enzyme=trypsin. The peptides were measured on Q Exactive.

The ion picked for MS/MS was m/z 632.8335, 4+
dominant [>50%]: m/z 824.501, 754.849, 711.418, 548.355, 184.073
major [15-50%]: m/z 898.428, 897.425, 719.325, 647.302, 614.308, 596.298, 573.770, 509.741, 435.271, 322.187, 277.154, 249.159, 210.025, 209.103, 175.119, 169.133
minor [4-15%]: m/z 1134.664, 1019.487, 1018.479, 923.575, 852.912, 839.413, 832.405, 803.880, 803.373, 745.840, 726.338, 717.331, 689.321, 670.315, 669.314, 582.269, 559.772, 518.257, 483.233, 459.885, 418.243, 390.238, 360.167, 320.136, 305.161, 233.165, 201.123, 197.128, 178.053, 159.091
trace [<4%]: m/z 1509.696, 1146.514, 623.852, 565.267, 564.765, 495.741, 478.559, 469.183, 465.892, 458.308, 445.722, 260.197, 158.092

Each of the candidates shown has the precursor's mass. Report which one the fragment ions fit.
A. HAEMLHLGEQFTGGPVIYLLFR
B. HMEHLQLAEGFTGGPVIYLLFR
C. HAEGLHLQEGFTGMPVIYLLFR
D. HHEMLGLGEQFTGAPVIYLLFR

A (HAEMLHLGEQFTGGPVIYLLFR). A count of matched b and y ions gives 22 for A, 15 for B, 13 for C and 11 for D.

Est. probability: 99%
Matched peaks: 158.092 y1-NH3+; 169.133 internal PV-CO; 175.119 y1+; 197.128 internal PV; 209.103 b2+; 249.159 internal IY-CO; 277.154 internal IY; 305.161 y2-NH3+; 320.136 b3-H2O+; 322.187 y2+; 360.167 b6++; 390.238 internal IYL; 418.243 y3-NH3+; 435.271 y3+; 469.183 b4+; 509.741 b9++; 548.355 y4+; 564.765 b10-H2O++; 565.267 b10-H2O++ M+1; 573.770 b10++; 582.269 b5+; 647.302 b11++; 689.321 b12-NH3++; 711.418 y5+; 717.331 b13-H2O++; 719.325 b6+; 726.338 b13++; 745.840 b14-H2O++; 754.849 b14++; 803.373 b15++; 803.880 b15++ M+1; 824.501 y6+; 832.405 b7+; 852.912 b16++; 923.575 y7+; 1018.479 b9+; 1019.487 b9+ M+1; 1134.664 y10+